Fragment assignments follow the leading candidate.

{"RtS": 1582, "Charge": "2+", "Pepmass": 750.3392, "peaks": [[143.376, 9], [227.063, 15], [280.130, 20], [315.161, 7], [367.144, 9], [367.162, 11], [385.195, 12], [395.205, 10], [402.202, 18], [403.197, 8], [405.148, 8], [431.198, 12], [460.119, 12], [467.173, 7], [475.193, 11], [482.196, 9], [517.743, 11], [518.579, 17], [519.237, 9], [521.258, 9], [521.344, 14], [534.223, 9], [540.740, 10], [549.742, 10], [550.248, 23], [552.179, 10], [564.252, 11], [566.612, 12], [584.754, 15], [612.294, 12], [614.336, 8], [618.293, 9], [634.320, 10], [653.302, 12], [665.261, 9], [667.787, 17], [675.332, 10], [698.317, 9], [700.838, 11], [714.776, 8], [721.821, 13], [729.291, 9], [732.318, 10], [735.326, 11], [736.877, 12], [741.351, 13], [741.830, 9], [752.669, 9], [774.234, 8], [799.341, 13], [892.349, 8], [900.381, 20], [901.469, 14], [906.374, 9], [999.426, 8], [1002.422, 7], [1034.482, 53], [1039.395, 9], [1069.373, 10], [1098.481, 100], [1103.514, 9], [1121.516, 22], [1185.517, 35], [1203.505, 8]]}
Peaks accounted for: 1098.481 = y10, 1034.482 = y10-64, 1185.517 = y11, 1121.516 = y11-64, 900.381 = y8, 402.202 = b4, 584.754 = y11-17^2, 799.341 = y7, 431.198 = internal-PTTM, 517.743 = y10-64^2, 540.740 = y10-18^2, 549.742 = y10^2, 741.830 = prec-17^2, 521.258 = y5, 665.261 = internal-PTTMM(+15.99)S, 315.161 = b3
Possible peptides:
  NSLSPTTMM(+15.99)SEGTK - low, 55%
  NSLSPTTM(+15.99)MSEGTK - very low, 30%
The fragments leave the site open.
Precursor neutral mass: 1498.664 Da

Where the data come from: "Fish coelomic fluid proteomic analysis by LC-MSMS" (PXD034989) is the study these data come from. Digested with trypsin. The measurements were made on timsTOF Pro.